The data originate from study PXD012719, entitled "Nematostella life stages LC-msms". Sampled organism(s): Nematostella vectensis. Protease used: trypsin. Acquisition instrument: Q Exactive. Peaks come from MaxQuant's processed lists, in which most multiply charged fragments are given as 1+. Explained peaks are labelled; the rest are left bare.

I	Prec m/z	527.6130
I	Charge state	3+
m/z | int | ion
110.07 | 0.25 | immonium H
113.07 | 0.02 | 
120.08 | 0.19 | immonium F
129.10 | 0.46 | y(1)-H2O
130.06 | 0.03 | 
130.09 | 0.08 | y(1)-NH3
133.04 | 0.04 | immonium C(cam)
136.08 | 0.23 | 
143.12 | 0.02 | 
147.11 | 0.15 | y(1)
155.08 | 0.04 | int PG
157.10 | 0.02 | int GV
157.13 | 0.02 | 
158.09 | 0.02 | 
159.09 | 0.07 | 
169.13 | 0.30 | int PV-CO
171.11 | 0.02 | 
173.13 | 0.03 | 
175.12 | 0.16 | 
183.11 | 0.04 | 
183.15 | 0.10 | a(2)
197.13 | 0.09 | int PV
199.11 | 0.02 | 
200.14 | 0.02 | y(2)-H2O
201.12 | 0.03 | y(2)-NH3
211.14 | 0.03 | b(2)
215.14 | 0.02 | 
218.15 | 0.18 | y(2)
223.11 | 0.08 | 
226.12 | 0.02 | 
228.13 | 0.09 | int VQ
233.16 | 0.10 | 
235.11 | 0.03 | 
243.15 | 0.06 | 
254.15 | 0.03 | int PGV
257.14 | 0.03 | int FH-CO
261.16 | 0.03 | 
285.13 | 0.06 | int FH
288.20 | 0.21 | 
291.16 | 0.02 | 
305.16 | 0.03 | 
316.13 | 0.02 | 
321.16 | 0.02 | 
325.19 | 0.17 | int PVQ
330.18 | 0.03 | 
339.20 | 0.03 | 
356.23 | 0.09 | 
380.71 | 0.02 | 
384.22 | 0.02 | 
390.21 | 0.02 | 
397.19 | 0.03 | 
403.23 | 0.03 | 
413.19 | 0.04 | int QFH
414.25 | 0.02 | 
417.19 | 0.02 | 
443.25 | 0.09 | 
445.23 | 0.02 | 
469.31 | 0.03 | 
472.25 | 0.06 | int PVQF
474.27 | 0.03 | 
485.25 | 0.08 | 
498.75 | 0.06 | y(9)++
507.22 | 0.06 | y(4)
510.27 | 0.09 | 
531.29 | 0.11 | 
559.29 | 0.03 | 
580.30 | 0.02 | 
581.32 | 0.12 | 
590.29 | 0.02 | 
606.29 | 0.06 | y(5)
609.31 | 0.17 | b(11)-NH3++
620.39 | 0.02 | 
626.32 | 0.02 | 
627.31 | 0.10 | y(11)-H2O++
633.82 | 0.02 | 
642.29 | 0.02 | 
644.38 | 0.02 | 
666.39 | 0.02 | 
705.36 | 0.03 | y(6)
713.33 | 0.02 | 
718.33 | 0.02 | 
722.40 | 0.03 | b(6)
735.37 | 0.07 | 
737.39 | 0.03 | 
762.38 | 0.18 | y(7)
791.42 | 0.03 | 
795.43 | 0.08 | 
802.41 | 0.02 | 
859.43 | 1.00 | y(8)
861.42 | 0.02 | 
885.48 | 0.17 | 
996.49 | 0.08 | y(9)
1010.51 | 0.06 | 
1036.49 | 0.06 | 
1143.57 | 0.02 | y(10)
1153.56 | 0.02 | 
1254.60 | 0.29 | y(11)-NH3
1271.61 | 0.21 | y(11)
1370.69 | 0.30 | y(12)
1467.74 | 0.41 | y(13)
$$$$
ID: IPVQFHPGVVC[+57.0215]EAK
ID confidence: 0.99
Mods: carbamidomethylation on C11
Molecular formula: C72H113N19O19S
Share of listed intensity explained: 64%
Protein match: GP-PDE domain-containing protein (NEMVEDRAFT_v1g248432, A7T109)
Location: 116-129
Taxon: Nematostella vectensis
Order taken from the database: C11-E12